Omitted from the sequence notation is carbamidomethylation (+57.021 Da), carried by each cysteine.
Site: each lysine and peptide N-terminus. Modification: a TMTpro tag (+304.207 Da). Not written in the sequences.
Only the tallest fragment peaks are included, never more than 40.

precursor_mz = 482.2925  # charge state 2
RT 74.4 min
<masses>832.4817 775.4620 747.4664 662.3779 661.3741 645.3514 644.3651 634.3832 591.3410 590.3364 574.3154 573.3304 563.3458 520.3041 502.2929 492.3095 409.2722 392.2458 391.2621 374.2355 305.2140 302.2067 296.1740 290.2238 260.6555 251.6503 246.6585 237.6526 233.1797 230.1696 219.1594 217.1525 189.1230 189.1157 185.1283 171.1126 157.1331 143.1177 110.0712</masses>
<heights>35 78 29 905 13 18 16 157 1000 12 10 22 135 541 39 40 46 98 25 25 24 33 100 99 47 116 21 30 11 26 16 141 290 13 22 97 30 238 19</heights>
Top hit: SQAALGL
Confidence: confident, 99%
Mods: only the fixed ones | Chemical formula: C36[13C]7H75N9[15N]2O13 | Error: -1.8 ppm | Intensity explained: 78% | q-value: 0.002 | Taxon: Homo sapiens | Termini: one end was not made by the enzyme | Order not fixed by the main ion series: none
Ion assignments: 591.3410 (b3), 662.3779 (b4), 520.3041 (b2), 189.1230 (y2), 634.3832 (a4), 563.3458 (a3), 392.2458 (b1), 171.1126 (y2-H2O), 775.4620 (b5), 492.3095 (a2), 502.2929 (b2-H2O), 832.4817 (b6), 302.2067 (y3), 157.1331 (internal AL-CO), 747.4664 (a5), 305.2140 (whole tag), 185.1283 (internal AL), 573.3304 (b3-H2O), 645.3514 (b4-NH3), 644.3651 (b4-H2O), 574.3154 (b3-NH3)

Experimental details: Species sampled: Homo sapiens. Enzyme: trypsin. Instrument: Orbitrap Exploris 480 (fragmentation by HCD).